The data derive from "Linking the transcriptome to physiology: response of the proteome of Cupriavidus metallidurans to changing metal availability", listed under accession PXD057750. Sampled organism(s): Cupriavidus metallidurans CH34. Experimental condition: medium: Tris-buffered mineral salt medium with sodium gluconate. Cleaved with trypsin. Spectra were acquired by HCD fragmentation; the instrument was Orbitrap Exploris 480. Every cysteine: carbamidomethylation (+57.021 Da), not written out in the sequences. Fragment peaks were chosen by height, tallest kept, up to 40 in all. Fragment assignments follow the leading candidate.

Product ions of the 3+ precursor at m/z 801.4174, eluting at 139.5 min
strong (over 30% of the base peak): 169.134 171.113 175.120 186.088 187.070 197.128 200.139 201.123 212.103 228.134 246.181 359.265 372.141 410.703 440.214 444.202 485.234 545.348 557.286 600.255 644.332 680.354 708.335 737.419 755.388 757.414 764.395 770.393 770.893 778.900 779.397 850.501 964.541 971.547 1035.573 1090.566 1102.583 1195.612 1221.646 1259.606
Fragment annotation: 737.419 y6+, 850.501 y7+, 964.541 y8+, 1035.573 y9+, 1221.646 y11+, 187.070 b2+, 485.234 b5+, 680.354 b7-NH3+
Putative peptide: GEANLLVCPNIDAANISYNLLK (0.90)
PTMs: only the fixed ones | Formula: C105H172N28O34S | Calculated mass: 2401.2311 Da | Matched intensity: 20% | Backbone bonds with an ion: 7 of 21 | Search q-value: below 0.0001 | Protein: Fused malic enzyme oxidoreductase phosphotransacetylase (maeB1, Q1LIV8) | Residues: 793-814